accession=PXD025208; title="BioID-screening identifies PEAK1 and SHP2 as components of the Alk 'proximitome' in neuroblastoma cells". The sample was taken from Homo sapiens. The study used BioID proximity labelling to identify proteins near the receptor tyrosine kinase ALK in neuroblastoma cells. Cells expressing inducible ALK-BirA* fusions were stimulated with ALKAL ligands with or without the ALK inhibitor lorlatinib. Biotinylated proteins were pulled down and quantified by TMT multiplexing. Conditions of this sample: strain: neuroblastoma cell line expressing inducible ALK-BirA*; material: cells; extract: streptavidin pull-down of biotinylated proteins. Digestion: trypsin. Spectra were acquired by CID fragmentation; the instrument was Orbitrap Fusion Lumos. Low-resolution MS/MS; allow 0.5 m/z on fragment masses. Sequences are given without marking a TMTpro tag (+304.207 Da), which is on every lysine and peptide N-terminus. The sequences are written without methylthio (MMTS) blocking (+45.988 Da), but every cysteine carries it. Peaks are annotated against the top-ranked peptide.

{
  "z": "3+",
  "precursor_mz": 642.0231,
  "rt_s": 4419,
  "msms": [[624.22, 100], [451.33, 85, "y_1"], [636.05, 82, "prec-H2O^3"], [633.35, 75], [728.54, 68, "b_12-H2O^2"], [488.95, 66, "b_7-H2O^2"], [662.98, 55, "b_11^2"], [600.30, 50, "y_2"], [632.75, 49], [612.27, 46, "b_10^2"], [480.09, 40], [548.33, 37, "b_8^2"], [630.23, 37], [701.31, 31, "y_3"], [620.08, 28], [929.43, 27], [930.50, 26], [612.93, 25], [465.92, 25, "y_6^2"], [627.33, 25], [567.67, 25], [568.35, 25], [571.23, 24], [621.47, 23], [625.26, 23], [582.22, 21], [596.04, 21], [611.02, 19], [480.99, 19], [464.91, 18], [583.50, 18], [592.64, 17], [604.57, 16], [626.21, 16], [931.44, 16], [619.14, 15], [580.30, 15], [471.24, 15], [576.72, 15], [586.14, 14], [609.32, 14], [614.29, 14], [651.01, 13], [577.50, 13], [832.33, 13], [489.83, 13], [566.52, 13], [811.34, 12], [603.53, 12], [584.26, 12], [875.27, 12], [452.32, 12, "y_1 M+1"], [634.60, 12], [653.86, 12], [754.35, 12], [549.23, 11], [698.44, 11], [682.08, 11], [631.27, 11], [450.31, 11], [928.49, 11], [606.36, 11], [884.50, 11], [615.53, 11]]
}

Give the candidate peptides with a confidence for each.
- IIYGGSVTGATCK - very strong, 99%

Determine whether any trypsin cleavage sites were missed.
The peptide contains none.

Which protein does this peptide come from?
Triosephosphate isomerase (TPI1, P60174), residues 207 to 219.

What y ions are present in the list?
y1, y2, y3 and y6.

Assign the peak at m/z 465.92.
m/z: 465.92 | Ion: y_6^2 | Description: the last 6 residues (TGATCK), charge 2+